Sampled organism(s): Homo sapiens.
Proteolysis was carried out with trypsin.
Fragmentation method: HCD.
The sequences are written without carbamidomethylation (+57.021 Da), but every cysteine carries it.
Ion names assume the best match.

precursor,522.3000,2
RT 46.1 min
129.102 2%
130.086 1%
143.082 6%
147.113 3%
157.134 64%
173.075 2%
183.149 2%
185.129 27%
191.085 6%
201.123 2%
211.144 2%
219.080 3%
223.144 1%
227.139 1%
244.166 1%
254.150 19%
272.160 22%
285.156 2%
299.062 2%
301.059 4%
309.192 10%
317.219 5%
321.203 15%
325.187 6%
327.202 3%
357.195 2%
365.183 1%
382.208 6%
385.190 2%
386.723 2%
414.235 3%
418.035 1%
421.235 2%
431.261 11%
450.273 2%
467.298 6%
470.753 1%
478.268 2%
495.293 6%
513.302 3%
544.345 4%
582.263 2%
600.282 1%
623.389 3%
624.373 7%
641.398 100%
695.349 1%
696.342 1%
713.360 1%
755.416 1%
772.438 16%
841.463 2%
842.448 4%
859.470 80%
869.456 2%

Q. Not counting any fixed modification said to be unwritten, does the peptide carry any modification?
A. None.

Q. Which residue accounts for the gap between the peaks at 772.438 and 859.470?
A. The two peaks differ by 87.032; this matches serine (S), residue mass 87.032.

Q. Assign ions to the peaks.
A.
147.113: y1 +K
317.219: y3 +GL
431.261: y4 +N
544.345: y5 +L
641.398: y6 +P
321.203: y6++
772.438: y7 +M
386.723: y7++
859.470: y8 +S
185.129: b2 +AL
272.160: b3 +S
129.102: y1-H2O
130.086: y1-NH3
414.235: y4-NH3
624.373: y6-NH3
755.416: y7-NH3
841.463: y8-H2O
842.448: y8-NH3
421.235: y8-H2O++
478.268: y9-NH3++
254.150: b3-H2O
385.190: b4-H2O
157.134: a2
244.166: a3
183.149: PL-CO internal
191.085: SM-CO internal
201.123: LS internal
211.144: PL internal
219.080: SM internal
285.156: LNG internal
325.187: PLN internal
382.208: PLNG internal
495.293: PLNGL internal

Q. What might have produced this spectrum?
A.
1) ALSMPLNGLK [99%]

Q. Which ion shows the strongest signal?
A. m/z 641.398 = y6; the last 6 residues (PLNGLK), charge 1+.

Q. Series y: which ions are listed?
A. y1, y3, y4, y5, y6, y7 and y8.

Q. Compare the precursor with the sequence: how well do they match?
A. theoretical_mz=522.2995; error=+0.9 ppm.